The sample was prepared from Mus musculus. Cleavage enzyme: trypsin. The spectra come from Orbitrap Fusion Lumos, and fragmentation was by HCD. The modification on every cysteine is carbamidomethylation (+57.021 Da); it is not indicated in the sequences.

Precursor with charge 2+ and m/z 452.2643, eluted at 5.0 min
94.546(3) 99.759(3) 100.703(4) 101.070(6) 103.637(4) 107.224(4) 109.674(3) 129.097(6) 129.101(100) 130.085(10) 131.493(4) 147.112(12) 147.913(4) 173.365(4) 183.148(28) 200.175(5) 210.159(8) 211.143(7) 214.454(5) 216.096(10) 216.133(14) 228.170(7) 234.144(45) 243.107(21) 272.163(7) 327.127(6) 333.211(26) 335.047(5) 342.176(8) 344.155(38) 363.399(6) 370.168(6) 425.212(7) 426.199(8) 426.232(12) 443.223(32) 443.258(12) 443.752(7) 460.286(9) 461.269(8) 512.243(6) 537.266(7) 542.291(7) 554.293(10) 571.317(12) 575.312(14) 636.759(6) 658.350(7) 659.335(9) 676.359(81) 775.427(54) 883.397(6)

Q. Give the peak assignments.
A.
147.112,y1 +K
234.144,y2 +S
333.211,y3 +V
461.269,y4 +Q
575.312,y5 +N
676.359,y6 +T
775.427,y7 +V
228.170,b2 +KV
443.258,b4 +TN
571.317,b5 +Q
129.101,y1-H2O
130.085,y1-NH3
216.133,y2-H2O
658.350,y6-H2O
659.335,y6-NH3
210.159,b2-H2O
211.143,b2-NH3
426.232,b4-NH3
554.293,b5-NH3
200.175,a2
443.752,precursor-NH3^2+
216.096,internal TN
243.107,internal NQ
342.176,internal NQV
344.155,internal TNQ
443.223,internal VTNQ
101.070,Imm-Q

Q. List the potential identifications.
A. KVTNQVSK - 95%